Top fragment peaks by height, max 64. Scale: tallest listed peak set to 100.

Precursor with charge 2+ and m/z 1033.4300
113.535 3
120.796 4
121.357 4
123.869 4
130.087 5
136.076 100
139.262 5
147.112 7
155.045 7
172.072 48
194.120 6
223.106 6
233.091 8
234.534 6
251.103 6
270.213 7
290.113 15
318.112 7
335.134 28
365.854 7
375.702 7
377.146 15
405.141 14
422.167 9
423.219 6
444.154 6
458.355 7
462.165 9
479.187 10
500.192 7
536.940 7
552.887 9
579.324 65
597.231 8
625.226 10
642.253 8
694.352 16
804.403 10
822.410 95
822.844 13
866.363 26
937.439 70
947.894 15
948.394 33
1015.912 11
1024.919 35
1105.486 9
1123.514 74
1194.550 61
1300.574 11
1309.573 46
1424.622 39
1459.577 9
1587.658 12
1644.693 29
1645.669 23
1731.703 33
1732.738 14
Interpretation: GNYSGYDDAWDQDRFEK (firm)
PTMs: none; Theoretical neutral mass: 2064.8450 Da; Error: +0.2 ppm; Matched intensity: 83%; Backbone bonds with an ion: 14 of 16; From protein: DNA-directed RNA polymerases I and III subunit RPAC1 (POLR1C, O15160); Residues: 31-47; Taxon: Homo sapiens; Order not shown by the fragments: G1-N2, F15-E16
Annotation: 130.087 = y1-NH3+, 136.076 = immonium Y, 147.112 = y1+, 155.045 = b2-NH3+, 172.072 = b2+, 223.106 = internal YS-CO, 233.091 = internal YS-H2O, 251.103 = internal YS, 318.112 = b3-NH3+, 335.134 = b3+, 405.141 = b4-NH3+, 422.167 = b4+, 423.219 = y3+, 462.165 = b5-NH3+, 479.187 = b5+, 579.324 = y4+, 625.226 = b6-NH3+, 642.253 = b6+, 694.352 = y5+, 804.403 = y6-H2O+, 822.410 = y6+, 822.844 = y13++, 866.363 = y14++, 937.439 = y7+, 947.894 = y15++, 948.394 = y15++ isotope, 1024.919 = parent-NH3++, 1105.486 = y8-H2O+, 1123.514 = y8+, 1194.550 = y9+, 1309.573 = y10+, 1424.622 = y11+, 1587.658 = y12+, 1644.693 = y13+, 1731.703 = y14+

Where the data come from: The specimen is from Homo sapiens. Ions fragmented via HCD.